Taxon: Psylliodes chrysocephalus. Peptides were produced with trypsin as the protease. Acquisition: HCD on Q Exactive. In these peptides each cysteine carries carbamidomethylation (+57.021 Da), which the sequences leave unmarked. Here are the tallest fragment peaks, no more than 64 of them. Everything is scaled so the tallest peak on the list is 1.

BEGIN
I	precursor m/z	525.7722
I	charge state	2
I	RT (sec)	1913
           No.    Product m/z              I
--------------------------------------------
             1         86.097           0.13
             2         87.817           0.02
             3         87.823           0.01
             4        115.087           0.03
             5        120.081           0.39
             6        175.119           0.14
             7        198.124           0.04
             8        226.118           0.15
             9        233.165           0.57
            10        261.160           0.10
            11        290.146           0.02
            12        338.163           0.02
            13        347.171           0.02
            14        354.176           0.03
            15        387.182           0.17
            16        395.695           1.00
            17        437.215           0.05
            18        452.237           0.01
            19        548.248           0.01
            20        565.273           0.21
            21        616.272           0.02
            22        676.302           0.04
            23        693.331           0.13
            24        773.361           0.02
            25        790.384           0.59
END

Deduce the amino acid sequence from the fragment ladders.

The neutral mass is 1049.530 Da for the 2+ precursor at m/z 525.7722.

Start at 19.018 (water plus a proton) and follow the y series from the C-terminus:
y1 175.119: +156.101 = R
y2 290.146: +115.027 = D
y3 437.215: +147.069 = F
y4 565.273: +128.058 = Q
y5 693.331: +128.058 = Q
y6 790.384: +97.053 = P
Whole peptide (MH+) minus the last y ion: 260.15 = possibly F + L/I (order not shown)

Reading, N- to C-terminus: {260.15}PQQFDR (unresolved stretches are given as masses).

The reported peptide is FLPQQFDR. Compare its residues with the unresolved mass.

FL weighs 260.152, for the gap of 260.15.
The peptide's calculated mass is 1049.529 Da.

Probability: 99%
Ion assignments:
y6²⁺ 395.695
y6 790.384
a2 233.165
immonium F 120.081
y4 565.273
y6-NH3²⁺ 387.182
int. PQ 226.118
y1 175.119
y5 693.331
immonium L/I 86.097
b2 261.160
y3 437.215
y5-NH3 676.302
int. PQ-CO 198.124
int. PQQ 354.176
y2 290.146
int. PQQFD 616.272
y5-H2O²⁺ 338.163
y5²⁺ 347.171
y6-NH3 773.361
y7²⁺ 452.237
y4-NH3 548.248